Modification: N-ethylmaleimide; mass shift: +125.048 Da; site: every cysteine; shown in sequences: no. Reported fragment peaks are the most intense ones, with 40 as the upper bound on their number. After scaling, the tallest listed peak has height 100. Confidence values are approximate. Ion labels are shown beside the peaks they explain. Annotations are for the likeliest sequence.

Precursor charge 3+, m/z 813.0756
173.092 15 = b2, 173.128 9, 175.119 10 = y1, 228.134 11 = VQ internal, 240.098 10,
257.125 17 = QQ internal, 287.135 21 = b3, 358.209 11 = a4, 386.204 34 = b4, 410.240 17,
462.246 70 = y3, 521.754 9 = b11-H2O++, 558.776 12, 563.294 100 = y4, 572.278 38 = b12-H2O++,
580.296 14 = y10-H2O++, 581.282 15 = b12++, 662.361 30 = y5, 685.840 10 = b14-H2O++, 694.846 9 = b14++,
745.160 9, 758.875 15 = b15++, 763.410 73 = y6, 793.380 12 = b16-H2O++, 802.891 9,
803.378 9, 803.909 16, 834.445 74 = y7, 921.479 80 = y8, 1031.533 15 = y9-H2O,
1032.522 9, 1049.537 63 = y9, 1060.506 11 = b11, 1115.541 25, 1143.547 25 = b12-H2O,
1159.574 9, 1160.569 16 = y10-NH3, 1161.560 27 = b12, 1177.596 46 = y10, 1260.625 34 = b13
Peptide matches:
* TANVKPM[Oxidation]SGSATVQQSATVTPW[Trp->Kynurenin]R [strong, 85%]
Modified residues: oxidation on M7 and oxidation to kynurenine on W22; Precursor error: -0.7 ppm; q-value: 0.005; Order not shown by the fragments: T1-A2, K5-A11, P21-W22

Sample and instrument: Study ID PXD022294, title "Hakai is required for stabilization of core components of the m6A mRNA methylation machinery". The sample comes from Drosophila melanogaster. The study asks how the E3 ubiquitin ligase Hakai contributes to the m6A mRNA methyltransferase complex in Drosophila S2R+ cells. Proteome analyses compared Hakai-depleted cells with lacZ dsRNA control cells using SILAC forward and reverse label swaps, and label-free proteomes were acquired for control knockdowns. S2R+ cells depleted by dsRNA over 6 days, MG132 for 6 h before RIPA lysis; SILAC heavy/light lysates mixed 1:1, in-gel trypsin digestion, C18 StageTips; LC-MS/MS on Q Exactive Plus, MaxQuant quantification. Sample conditions: strain: S2R+; material: cells; genotype: control knockdown (lacZ dsRNA). Proteins were cut into peptides with trypsin. Instrument: Q Exactive Plus, HCD.